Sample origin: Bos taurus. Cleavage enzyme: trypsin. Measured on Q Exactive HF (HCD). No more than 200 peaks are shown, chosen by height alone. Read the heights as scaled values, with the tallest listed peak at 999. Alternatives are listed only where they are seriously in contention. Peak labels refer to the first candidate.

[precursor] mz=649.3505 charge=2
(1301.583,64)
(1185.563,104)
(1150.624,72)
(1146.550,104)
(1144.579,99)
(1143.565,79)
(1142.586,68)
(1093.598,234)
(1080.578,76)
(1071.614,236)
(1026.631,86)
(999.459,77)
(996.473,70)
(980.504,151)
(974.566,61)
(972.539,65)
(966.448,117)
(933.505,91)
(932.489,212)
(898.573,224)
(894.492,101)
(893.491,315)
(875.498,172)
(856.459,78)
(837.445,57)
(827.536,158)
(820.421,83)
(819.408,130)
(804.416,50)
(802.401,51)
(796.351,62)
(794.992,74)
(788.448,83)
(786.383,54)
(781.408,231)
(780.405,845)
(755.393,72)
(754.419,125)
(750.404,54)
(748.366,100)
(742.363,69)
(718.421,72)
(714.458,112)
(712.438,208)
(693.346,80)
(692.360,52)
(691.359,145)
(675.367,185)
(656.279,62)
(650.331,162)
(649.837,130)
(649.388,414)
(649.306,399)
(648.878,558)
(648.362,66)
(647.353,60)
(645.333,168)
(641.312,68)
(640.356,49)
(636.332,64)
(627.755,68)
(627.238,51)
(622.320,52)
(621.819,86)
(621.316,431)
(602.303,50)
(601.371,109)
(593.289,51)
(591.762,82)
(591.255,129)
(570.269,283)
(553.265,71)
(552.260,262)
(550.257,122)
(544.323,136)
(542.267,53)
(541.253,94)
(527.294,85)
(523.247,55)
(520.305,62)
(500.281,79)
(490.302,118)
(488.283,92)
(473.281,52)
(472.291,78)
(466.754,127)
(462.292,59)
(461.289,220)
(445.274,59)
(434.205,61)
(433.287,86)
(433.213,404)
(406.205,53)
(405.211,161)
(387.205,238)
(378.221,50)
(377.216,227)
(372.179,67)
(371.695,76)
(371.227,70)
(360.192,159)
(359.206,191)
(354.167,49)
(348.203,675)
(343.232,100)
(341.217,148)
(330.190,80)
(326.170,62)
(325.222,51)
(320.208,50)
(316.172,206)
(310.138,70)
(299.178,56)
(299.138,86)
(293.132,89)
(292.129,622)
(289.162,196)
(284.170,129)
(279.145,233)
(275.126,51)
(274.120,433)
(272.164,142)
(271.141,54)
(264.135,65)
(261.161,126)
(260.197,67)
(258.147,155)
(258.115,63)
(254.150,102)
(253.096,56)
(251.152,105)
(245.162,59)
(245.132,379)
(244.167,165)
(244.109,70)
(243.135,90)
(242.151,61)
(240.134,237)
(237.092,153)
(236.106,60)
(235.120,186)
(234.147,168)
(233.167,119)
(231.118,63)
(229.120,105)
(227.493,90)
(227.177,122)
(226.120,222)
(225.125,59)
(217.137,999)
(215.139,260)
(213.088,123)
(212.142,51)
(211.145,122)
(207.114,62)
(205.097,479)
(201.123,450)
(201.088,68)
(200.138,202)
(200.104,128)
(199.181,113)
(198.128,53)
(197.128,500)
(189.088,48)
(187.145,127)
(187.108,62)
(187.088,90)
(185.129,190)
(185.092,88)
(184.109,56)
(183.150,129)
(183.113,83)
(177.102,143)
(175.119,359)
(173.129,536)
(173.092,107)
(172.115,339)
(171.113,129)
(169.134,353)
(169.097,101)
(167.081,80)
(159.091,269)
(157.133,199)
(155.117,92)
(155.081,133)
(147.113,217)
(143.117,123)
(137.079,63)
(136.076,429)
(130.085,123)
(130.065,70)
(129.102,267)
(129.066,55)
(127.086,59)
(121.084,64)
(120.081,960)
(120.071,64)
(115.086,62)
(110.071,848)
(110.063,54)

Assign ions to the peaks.
m/z 237.092: y2 +MS
m/z 433.213: y4 +PV
m/z 570.269: y5 +H
m/z 780.405: y7 +PI
m/z 893.491: y8 +L
m/z 1093.598: y10 +SL
m/z 1150.624: y11 +G
m/z 205.097: b2 +FG
m/z 292.129: b3 +S
m/z 405.211: b4 +L
m/z 552.260: y5-H2O
m/z 187.088: b2-H2O
m/z 274.120: b3-H2O
m/z 387.205: b4-H2O
m/z 500.281: b5-H2O
m/z 177.102: a2
m/z 264.135: a3
m/z 377.216: a4
m/z 348.203: PIH internal
m/z 371.227: GSLL internal
m/z 461.289: LPIH internal
m/z 544.323: PIHPV internal
m/z 675.367: PIHPVM internal
m/z 110.071: imm. H
m/z 120.081: imm. F
m/z 121.084: imm. F iso1
m/z 275.126: b3-H2O iso1
m/z 293.132: b3 iso1
m/z 378.221: a4 iso1
m/z 462.292: LPIH internal iso1
m/z 553.265: y5-H2O iso1
m/z 781.408: y7 iso1
m/z 894.492: y8 iso1

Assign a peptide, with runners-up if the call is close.
- FGSLLPIHPVMS (confidence 0.99)

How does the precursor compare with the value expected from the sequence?
The theoretical value, m/z 649.3523, yields a relative error of -2.8 ppm.

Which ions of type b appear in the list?
b2, b3 and b4.